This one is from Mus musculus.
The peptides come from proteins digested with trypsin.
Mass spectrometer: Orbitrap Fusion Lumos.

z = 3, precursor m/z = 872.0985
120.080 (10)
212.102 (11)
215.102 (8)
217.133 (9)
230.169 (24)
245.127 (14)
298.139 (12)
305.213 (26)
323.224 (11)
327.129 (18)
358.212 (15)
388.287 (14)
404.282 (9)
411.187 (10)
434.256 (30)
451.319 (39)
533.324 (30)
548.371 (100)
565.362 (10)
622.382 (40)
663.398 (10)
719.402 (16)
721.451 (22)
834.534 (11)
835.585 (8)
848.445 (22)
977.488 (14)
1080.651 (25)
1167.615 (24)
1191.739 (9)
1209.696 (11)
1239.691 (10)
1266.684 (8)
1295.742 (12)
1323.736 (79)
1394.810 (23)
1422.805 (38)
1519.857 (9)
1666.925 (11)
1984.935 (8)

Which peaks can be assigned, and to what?
451.319: y1, 548.371: y2, 663.398: y3, 434.256: b1, 533.324: b2, 719.402: b3, 848.445: b4, 977.488: b5, 327.129: internal DPN, 120.080: imm. F, 305.213: cleaved tag

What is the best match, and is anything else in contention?
[+304.2071]-EVWEETDGLDPNDFDPK[+304.2071]
P(correct): 99%
Alternative assignments: none
Apparently also in the isolation window: [+304.2071]-VK[+304.2071]EDENVPFLLVGNK[+304.2071], 3+, precursor 871.85. Ions: 565.362: y2, 622.382: y3, 721.451: y4, 834.534: y5, 1080.651: b4, 1191.739: y8, 1209.696: b5, 1323.736: b6, 1422.805: b7, 1519.857: b8, 1666.925: b9